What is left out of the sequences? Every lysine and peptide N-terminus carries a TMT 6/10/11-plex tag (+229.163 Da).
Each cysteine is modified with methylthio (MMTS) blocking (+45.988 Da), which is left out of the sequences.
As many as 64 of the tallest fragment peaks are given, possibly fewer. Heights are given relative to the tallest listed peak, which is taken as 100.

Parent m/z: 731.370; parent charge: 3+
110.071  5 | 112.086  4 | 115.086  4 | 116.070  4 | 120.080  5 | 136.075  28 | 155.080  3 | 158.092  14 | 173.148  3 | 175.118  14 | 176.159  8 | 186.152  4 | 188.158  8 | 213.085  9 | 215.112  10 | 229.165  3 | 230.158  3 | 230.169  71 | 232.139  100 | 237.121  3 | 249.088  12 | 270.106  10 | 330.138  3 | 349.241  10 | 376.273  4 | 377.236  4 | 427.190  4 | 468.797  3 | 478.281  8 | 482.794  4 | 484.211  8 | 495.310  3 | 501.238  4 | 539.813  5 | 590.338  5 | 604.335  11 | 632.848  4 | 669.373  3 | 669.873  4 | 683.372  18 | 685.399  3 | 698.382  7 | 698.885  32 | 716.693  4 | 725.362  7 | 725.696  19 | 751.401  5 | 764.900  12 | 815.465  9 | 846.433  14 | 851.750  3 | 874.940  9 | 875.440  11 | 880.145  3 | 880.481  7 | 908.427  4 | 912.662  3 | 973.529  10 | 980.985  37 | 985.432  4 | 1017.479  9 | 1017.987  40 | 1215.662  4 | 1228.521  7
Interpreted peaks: 112.09 -> immonium R-NH3, 120.08 -> immonium F, 136.08 -> immonium Y, 155.08 -> int(GP), 158.09 -> y1-NH3, 175.12 -> y1, 213.09 -> int(PD), 215.11 -> y2-NH3, 230.17 -> tag ion, 232.14 -> y2, 270.11 -> int(GPD), 330.14 -> y3-NH3, 349.24 -> a1, 377.24 -> b1, 427.19 -> y4-NH3, 478.28 -> b2, 482.79 -> b4 2+, 484.21 -> y5-NH3, 501.24 -> y5, 539.81 -> b5 2+, 604.34 -> b6 2+, 632.85 -> b7 2+, 683.37 -> b8 2+, 725.36 -> precursor-H2O 3+, 725.70 -> precursor-NH3 3+, 764.90 -> b9 2+, 846.43 -> b10 2+, 874.94 -> b11 2+, 875.44 -> b11 2+ iso1, 908.43 -> y14 2+, 980.99 -> b13 2+, 985.43 -> y9, 1228.52 -> y11
Proposed sequence: FTKENEGTYYGPDGR
Assignment confidence: confident, 99%
Alternative assignments: none
Share of listed intensity explained: 68% | Cleavages seen: 12 of 14 | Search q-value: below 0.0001 | From protein: Ceruloplasmin (Cp, P13635) | Position in protein: 481-495 | Species: Rattus norvegicus | Order not shown by the fragments: K3-E4, P12-D13

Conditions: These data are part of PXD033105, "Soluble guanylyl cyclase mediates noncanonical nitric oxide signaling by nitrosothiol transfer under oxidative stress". Species listed for the study: Mus musculus and Rattus norvegicus. The proteins had been digested by trypsin. Measurements were performed with Q Exactive HF as the instrument.